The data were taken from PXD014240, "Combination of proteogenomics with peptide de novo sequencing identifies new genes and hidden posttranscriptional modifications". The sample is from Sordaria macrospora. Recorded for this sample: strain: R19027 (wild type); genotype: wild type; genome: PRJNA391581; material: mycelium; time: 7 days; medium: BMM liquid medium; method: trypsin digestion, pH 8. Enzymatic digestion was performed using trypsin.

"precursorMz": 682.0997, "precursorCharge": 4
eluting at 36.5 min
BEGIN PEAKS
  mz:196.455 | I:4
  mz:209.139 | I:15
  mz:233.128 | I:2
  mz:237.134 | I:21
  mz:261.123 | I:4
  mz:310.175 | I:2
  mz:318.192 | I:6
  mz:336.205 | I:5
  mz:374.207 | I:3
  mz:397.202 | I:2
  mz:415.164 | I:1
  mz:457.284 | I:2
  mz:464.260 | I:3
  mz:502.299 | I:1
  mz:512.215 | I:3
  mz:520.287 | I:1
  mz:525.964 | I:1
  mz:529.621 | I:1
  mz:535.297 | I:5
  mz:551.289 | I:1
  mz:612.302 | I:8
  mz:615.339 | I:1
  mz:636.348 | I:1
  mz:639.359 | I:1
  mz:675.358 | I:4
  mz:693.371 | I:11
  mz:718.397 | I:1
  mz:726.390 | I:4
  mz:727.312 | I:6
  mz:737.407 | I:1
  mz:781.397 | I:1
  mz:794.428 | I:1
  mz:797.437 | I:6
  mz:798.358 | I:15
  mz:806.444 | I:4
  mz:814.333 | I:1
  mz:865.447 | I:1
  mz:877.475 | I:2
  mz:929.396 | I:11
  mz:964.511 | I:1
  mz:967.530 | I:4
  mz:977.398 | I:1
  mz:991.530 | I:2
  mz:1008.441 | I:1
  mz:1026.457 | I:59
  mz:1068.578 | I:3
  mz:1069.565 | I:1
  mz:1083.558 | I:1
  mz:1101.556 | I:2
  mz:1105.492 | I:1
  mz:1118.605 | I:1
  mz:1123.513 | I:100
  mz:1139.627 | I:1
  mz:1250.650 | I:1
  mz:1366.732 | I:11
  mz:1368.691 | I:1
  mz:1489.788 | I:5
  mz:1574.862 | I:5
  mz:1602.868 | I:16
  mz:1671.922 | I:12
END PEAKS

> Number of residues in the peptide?
A total of 25 residues.

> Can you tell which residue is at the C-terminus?
Lysine (K)

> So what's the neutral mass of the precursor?
Result 2724.370 Da; calc: (m/z − 1.00728) × 4.

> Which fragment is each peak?
- y10, 1123.51
- y9, 1026.46
- b2, 237.13
- b15, 1602.87
- a2, 209.14
- y7, 798.36
- b7, 693.37
- y8, 929.40
- y5, 612.30
- y6, 727.31
- b3-H2O, 318.19
- b3, 336.21
- b14, 1489.79
- b5, 535.30
- b8, 806.44
- int PY, 261.12
- b7-H2O, 675.36
- int PPMAD, 512.22
- b4, 464.26
- int PYI, 374.21
- y3, 397.20
- b19-NH3^2, 991.53
- y2, 310.18
- b9, 877.48
- int PY-CO, 233.13
- y10-H2O, 1105.49
- y9-H2O, 1008.44
- int KPYI, 502.30
- b12^2, 615.34
- b6, 636.35
- b11^2, 551.29
- b11-H2O, 1083.56
- int PMAD, 415.16
- b10, 964.51

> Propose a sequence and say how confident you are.
1. HVVQATGIASHKPYIPPMADSQSYK: 0.99

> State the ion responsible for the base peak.
Identity of m/z 1123.513: y10 - the last 10 residues (PPMADSQSYK), charge 1+.